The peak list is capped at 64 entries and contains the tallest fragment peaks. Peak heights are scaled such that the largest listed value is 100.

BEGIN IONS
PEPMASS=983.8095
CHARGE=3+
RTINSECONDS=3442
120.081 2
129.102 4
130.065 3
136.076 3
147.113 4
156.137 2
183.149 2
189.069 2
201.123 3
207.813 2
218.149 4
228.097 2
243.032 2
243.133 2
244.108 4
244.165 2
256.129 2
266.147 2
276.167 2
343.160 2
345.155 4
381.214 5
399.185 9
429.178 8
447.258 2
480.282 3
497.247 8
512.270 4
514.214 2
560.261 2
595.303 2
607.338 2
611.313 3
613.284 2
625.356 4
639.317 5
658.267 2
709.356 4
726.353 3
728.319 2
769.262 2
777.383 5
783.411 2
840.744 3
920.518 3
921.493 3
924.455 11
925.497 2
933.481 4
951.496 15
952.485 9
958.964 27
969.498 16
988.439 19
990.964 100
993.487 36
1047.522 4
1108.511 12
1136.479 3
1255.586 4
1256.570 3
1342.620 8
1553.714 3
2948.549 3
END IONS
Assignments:
y18++: 990.964
y9: 993.487
y18-CH4SO++: 958.964
b9: 969.498
b9-H2O: 951.496
y10: 1108.511
internal PSVD: 399.185
y12: 1342.620
internal PPM(ox)S: 429.178
y9++: 497.247
y3: 381.214
internal PPM(ox)SPL: 639.317
internal PSVDLL: 625.356
b3: 345.155
b2: 244.108
y11: 1255.586
y1: 147.113
y2: 218.149
y1-H2O: 129.102
internal PSVDL: 512.270
y4: 480.282
imm Y: 136.076
y2-NH3: 201.123
internal PASEE: 514.214
internal PASEEV: 613.284
internal PAS: 256.129
imm F: 120.081
Rank 1: GWTPSVDLLPPM(ox)SPLSFDPASEEVYAK
ID confidence: 0.90
Could also be: none close
Monoisotopic mass: 2948.4154 Da; Precursor mass error: -3.0 ppm; Bonds covered: 11 of 26; Source protein: HAUS augmin-like complex subunit 6 (HAUS6, Q7Z4H7); Location: 394-420; Taxon: Homo sapiens

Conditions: The sample was prepared from Homo sapiens. Enzyme: trypsin. MS/MS fragmentation: HCD.